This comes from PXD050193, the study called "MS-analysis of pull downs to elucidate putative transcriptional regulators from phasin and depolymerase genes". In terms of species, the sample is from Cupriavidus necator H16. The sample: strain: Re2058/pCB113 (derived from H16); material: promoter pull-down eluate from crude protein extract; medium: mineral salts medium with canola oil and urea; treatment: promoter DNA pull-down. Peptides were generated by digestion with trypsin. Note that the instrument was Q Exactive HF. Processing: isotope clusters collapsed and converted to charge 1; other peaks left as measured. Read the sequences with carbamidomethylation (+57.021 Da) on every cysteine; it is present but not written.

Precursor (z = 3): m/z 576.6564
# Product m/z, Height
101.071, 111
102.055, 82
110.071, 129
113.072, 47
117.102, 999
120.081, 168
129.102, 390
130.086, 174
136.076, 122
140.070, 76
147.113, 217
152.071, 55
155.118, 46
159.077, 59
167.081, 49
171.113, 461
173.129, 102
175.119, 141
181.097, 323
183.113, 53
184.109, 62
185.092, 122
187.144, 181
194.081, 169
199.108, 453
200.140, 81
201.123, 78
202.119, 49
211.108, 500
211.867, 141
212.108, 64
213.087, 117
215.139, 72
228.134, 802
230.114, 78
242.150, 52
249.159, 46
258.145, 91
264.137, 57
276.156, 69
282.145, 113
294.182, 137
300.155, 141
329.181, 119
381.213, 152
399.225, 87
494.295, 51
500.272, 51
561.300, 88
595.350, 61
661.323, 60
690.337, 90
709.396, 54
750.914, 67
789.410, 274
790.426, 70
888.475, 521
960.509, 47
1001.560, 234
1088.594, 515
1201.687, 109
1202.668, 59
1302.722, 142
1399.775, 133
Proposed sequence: VQTPTLSIVVEREEK
ID confidence: 0.99
Mods: none | Formula: C75H130N20O26 | Explained intensity: 67% | Cleavages seen: 12 of 14 | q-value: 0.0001 | From protein: DNA topoisomerase (topB, Q0K5G1) | Protein positions: 196-210 | Taxon: Cupriavidus necator | Stretches of unproven order: V1-Q2, R12-E13
Ion assignments:
| m/z | ion |
|---|---|
| 147.113 | y1 |
| 276.156 | y2 |
| 561.300 | y4 |
| 690.337 | y5 |
| 789.410 | y6 |
| 888.475 | y7 |
| 1001.560 | y8 |
| 1088.594 | y9 |
| 1201.687 | y10 |
| 1302.722 | y11 |
| 1399.775 | y12 |
| 750.914 | y13(2+) |
| 228.134 | b2 |
| 329.181 | b3 |
| 129.102 | y1-18 |
| 130.086 | y1-17 |
| 258.145 | y2-18 |
| 211.108 | b2-17 |
| 709.396 | b7-18 |
| 200.140 | a2 |
| 171.113 | int(TP-28) |
| 173.129 | int(LS-28) |
| 181.097 | int(TP-18) |
| 183.113 | int(LS-18) |
| 187.144 | int(TL-28) |
| 199.108 | int(TP) |
| 201.123 | int(LS) |
| 202.119 | int(QT-28) |
| 215.139 | int(TL) |
| 230.114 | int(QT) |
| 282.145 | int(TPT-18) |
| 300.155 | int(TPT) |
| 399.225 | int(PTLS) |
| 101.071 | Q immonium |
| 102.055 | E immonium |